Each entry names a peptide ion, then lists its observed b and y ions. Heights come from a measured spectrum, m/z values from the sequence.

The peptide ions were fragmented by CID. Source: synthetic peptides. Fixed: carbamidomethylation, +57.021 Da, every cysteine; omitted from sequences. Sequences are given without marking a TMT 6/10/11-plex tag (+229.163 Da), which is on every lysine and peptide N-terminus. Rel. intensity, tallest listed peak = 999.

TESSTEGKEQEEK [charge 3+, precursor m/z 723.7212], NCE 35
pico 331.22 intens. 143 b1
pico 376.28 intens. 318 y1
pico 446.23 intens. 165 y5²⁺
pico 460.26 intens. 285 b2
pico 505.32 intens. 296 y2
pico 547.29 intens. 110 b3
pico 624.86 intens. 132 y6²⁺
pico 634.36 intens. 241 y3
pico 639.85 intens. 187 b8²⁺
pico 653.37 intens. 999 y7²⁺
pico 704.37 intens. 483 b9²⁺
pico 735.37 intens. 187 b5
pico 762.42 intens. 252 y4
pico 768.40 intens. 395 b10²⁺
pico 811.94 intens. 209 y10²⁺
pico 832.92 intens. 516 b11²⁺
pico 855.45 intens. 615 y11²⁺
pico 864.41 intens. 483 b6
pico 891.46 intens. 176 y5
pico 897.44 intens. 527 b12²⁺
pico 919.97 intens. 220 y12²⁺
pico 921.44 intens. 55 b7
pico 1248.72 intens. 11 y6
pico 1278.69 intens. 11 b8
pico 1305.74 intens. 22 y7
pico 1407.74 intens. 22 b9
pico 1535.83 intens. 11 y9
pico 1622.86 intens. 11 y10

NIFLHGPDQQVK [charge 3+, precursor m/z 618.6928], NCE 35
pico 344.21 intens. 30 b1
pico 366.23 intens. 10 y4²⁺
pico 376.28 intens. 470 y1
pico 427.76 intens. 270 b5²⁺
pico 456.27 intens. 280 b6²⁺
pico 457.30 intens. 70 b2
pico 472.27 intens. 160 y6²⁺
pico 475.34 intens. 420 y2
pico 500.78 intens. 430 y7²⁺
pico 504.80 intens. 40 b7²⁺
pico 562.31 intens. 999 b8²⁺
pico 569.31 intens. 260 y8²⁺
pico 603.40 intens. 260 y3
pico 604.37 intens. 190 b3
pico 625.86 intens. 30 y9²⁺
pico 626.34 intens. 90 b9²⁺
pico 690.37 intens. 210 b10²⁺
pico 699.39 intens. 10 y10²⁺
pico 717.45 intens. 529 b4
pico 731.46 intens. 380 y4
pico 739.90 intens. 100 b11²⁺
pico 846.49 intens. 60 y5
pico 854.51 intens. 609 b5
pico 911.53 intens. 130 b6
pico 943.54 intens. 130 y6
pico 1000.56 intens. 180 y7
pico 1123.61 intens. 20 b8

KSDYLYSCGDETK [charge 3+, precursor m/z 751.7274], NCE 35
pico 294.22 intens. 10 b1²⁺
pico 337.73 intens. 20 b2²⁺
pico 376.28 intens. 160 y1
pico 395.25 intens. 999 b3²⁺
pico 469.73 intens. 40 y6²⁺
pico 477.32 intens. 360 y2
pico 513.24 intens. 30 y7²⁺
pico 533.32 intens. 549 b5²⁺
pico 587.43 intens. 30 b1
pico 594.77 intens. 40 y8²⁺
pico 606.37 intens. 460 y3
pico 614.85 intens. 539 b6²⁺
pico 658.37 intens. 360 b7²⁺
pico 721.39 intens. 280 y4
pico 738.38 intens. 140 b8²⁺
pico 766.89 intens. 120 b9²⁺
pico 778.41 intens. 430 y5
pico 789.49 intens. 90 b3
pico 790.36 intens. 20 y11²⁺
pico 824.41 intens. 529 b10²⁺
pico 888.93 intens. 390 b11²⁺
pico 938.45 intens. 240 y6
pico 939.45 intens. 220 b12²⁺
pico 952.55 intens. 60 b4
pico 1025.48 intens. 430 y7
pico 1065.63 intens. 160 b5
pico 1188.54 intens. 170 y8
pico 1228.70 intens. 110 b6
pico 1301.62 intens. 30 y9
pico 1315.73 intens. 40 b7
pico 1464.69 intens. 210 y10

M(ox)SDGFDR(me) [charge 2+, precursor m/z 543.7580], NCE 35
pico 189.13 intens. 360 y1
pico 304.16 intens. 30 y2
pico 377.21 intens. 50 b1
pico 451.23 intens. 20 y3
pico 464.24 intens. 40 b2
pico 508.25 intens. 999 y4
pico 579.26 intens. 539 b3
pico 623.28 intens. 60 y5
pico 636.29 intens. 20 b4
pico 710.31 intens. 90 y6
pico 783.35 intens. 50 b5
pico 898.38 intens. 529 b6

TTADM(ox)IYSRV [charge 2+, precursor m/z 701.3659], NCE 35
pico 331.22 intens. 60 b1
pico 432.27 intens. 40 b2
pico 503.30 intens. 60 b3
pico 524.28 intens. 40 y4
pico 618.33 intens. 999 b4
pico 637.37 intens. 40 y5
pico 642.83 intens. 200 b9²⁺
pico 765.37 intens. 60 b5
pico 784.40 intens. 500 y6
pico 878.45 intens. 120 b6
pico 899.43 intens. 20 y7
pico 970.47 intens. 20 y8
pico 1041.51 intens. 60 b7
pico 1071.51 intens. 60 y9
pico 1128.54 intens. 20 b8

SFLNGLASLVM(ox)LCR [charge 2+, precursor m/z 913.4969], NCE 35
pico 317.20 intens. 182 b1
pico 335.15 intens. 68 y2
pico 447.73 intens. 45 y7²⁺
pico 448.23 intens. 182 y3
pico 464.27 intens. 454 b2
pico 539.79 intens. 23 y9²⁺
pico 577.35 intens. 636 b3
pico 595.27 intens. 295 y4
pico 625.32 intens. 45 y11²⁺
pico 681.87 intens. 45 y12²⁺
pico 691.40 intens. 704 b4
pico 694.34 intens. 227 y5
pico 748.42 intens. 409 b5
pico 755.40 intens. 91 y13²⁺
pico 807.42 intens. 204 y6
pico 861.50 intens. 999 b6
pico 894.45 intens. 477 y7
pico 932.54 intens. 659 b7
pico 965.49 intens. 545 y8
pico 1019.57 intens. 409 b8
pico 1078.57 intens. 159 y9
pico 1132.66 intens. 295 b9
pico 1135.60 intens. 386 y10
pico 1231.72 intens. 772 b10
pico 1249.64 intens. 636 y11
pico 1362.72 intens. 318 y12
pico 1378.76 intens. 182 b11
pico 1491.84 intens. 159 b12
pico 1509.79 intens. 272 y13
pico 1651.87 intens. 182 b13

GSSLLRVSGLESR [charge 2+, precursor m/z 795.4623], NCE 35
pico 262.15 intens. 380 y2
pico 374.22 intens. 40 b2
pico 391.19 intens. 30 y3
pico 422.27 intens. 20 b6²⁺
pico 461.26 intens. 50 b3
pico 471.80 intens. 30 b7²⁺
pico 504.28 intens. 20 y4
pico 508.80 intens. 30 y9²⁺
pico 515.32 intens. 30 b8²⁺
pico 543.83 intens. 100 b9²⁺
pico 561.30 intens. 50 y5
pico 565.34 intens. 10 y10²⁺
pico 574.34 intens. 100 b4
pico 600.37 intens. 50 b10²⁺
pico 608.85 intens. 50 y11²⁺
pico 648.33 intens. 90 y6
pico 652.37 intens. 40 y12²⁺
pico 664.89 intens. 320 b11²⁺
pico 687.42 intens. 110 b5
pico 708.41 intens. 370 b12²⁺
pico 747.40 intens. 190 y7
pico 843.52 intens. 140 b6
pico 942.59 intens. 30 b7
pico 1016.58 intens. 30 y9
pico 1029.63 intens. 30 b8
pico 1086.65 intens. 10 b9
pico 1129.67 intens. 20 y10
pico 1199.73 intens. 90 b10
pico 1216.70 intens. 20 y11
pico 1303.73 intens. 20 y12
pico 1328.77 intens. 999 b11
pico 1415.81 intens. 160 b12

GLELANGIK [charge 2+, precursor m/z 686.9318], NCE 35
pico 287.19 intens. 190 b1
pico 376.28 intens. 649 y1
pico 400.28 intens. 250 b2
pico 489.36 intens. 110 y2
pico 529.32 intens. 999 b3
pico 546.38 intens. 430 y3
pico 642.40 intens. 579 b4
pico 660.42 intens. 509 y4
pico 713.44 intens. 400 b5
pico 731.46 intens. 589 y5
pico 827.48 intens. 350 b6
pico 844.55 intens. 619 y6
pico 884.50 intens. 360 b7
pico 973.59 intens. 280 y7
pico 997.59 intens. 430 b8
pico 1086.67 intens. 90 y8

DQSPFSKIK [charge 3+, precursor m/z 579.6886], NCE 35
pico 188.64 intens. 40 y1²⁺
pico 245.18 intens. 20 y2²⁺
pico 345.20 intens. 609 b1
pico 376.28 intens. 619 y1
pico 423.81 intens. 170 y3²⁺
pico 467.33 intens. 420 y4²⁺
pico 473.26 intens. 330 b2
pico 489.36 intens. 380 y2
pico 540.86 intens. 170 y5²⁺
pico 560.29 intens. 669 b3
pico 589.39 intens. 759 y6²⁺
pico 624.85 intens. 599 b7²⁺
pico 632.91 intens. 699 y7²⁺
pico 657.34 intens. 40 b4
pico 681.40 intens. 470 b8²⁺
pico 696.93 intens. 999 y8²⁺
pico 804.41 intens. 230 b5
pico 846.62 intens. 60 y3
pico 891.44 intens. 60 b6
pico 933.65 intens. 60 y4
pico 1080.72 intens. 30 y5
pico 1177.77 intens. 50 y6

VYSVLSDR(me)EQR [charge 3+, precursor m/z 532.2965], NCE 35
pico 175.12 intens. 70 y1
pico 301.67 intens. 529 y4²⁺
pico 303.18 intens. 679 y2
pico 329.24 intens. 60 b1
pico 359.19 intens. 20 y5²⁺
pico 402.70 intens. 30 y6²⁺
pico 432.22 intens. 60 y3
pico 459.24 intens. 30 y7²⁺
pico 492.30 intens. 60 b2
pico 508.78 intens. 60 y8²⁺
pico 552.29 intens. 20 y9²⁺
pico 579.33 intens. 150 b3
pico 582.33 intens. 140 b8²⁺
pico 602.34 intens. 50 y4
pico 633.83 intens. 150 y10²⁺
pico 646.86 intens. 999 b9²⁺
pico 678.40 intens. 280 b4
pico 710.89 intens. 250 b10²⁺
pico 791.49 intens. 100 b5
pico 804.40 intens. 10 y6
pico 878.52 intens. 20 b6
pico 993.55 intens. 230 b7

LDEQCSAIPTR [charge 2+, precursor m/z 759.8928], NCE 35
pico 343.25 intens. 160 b1
pico 373.22 intens. 470 y3
pico 458.28 intens. 829 b2
pico 486.30 intens. 100 y4
pico 557.34 intens. 90 y5
pico 587.32 intens. 300 b3
pico 588.77 intens. 50 y10²⁺
pico 644.37 intens. 120 y6
pico 715.38 intens. 679 b4
pico 804.40 intens. 160 y7
pico 875.41 intens. 80 b5
pico 932.46 intens. 300 y8
pico 962.45 intens. 90 b6
pico 1033.48 intens. 490 b7
pico 1061.50 intens. 819 y9
pico 1146.57 intens. 999 b8
pico 1176.53 intens. 360 y10
pico 1344.67 intens. 130 b10

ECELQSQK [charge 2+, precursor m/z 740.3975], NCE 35
pico 359.21 intens. 410 b1
pico 360.22 intens. 40 y4²⁺
pico 376.28 intens. 509 y1
pico 481.28 intens. 110 y6²⁺
pico 504.33 intens. 210 y2
pico 519.24 intens. 230 b2
pico 561.29 intens. 50 y7²⁺
pico 591.37 intens. 839 y3
pico 648.29 intens. 919 b3
pico 719.42 intens. 999 y4
pico 761.37 intens. 480 b4
pico 832.51 intens. 929 y5
pico 889.43 intens. 809 b5
pico 961.55 intens. 240 y6
pico 976.46 intens. 559 b6
pico 1104.52 intens. 380 b7
pico 1121.58 intens. 609 y7

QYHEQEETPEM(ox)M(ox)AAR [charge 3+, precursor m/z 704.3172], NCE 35
pico 329.68 intens. 88 b3²⁺
pico 358.23 intens. 59 b1
pico 394.20 intens. 235 b4²⁺
pico 419.18 intens. 294 y7²⁺
pico 458.23 intens. 646 b5²⁺
pico 469.71 intens. 88 y8²⁺
pico 521.29 intens. 118 b2
pico 522.75 intens. 529 b6²⁺
pico 587.27 intens. 764 b7²⁺
pico 611.26 intens. 88 y5
pico 637.80 intens. 646 b8²⁺
pico 658.35 intens. 353 b3
pico 662.78 intens. 59 y11²⁺
pico 686.32 intens. 59 b9²⁺
pico 740.31 intens. 29 y6
pico 750.84 intens. 88 b10²⁺
pico 787.39 intens. 294 b4
pico 824.36 intens. 29 b11²⁺
pico 837.36 intens. 999 y7
pico 915.45 intens. 88 b5
pico 933.40 intens. 59 b13²⁺
pico 938.41 intens. 323 y8
pico 968.92 intens. 88 b14²⁺
pico 1044.49 intens. 29 b6
pico 1067.45 intens. 147 y9
pico 1173.54 intens. 59 b7
pico 1196.49 intens. 88 y10
pico 1274.59 intens. 88 b8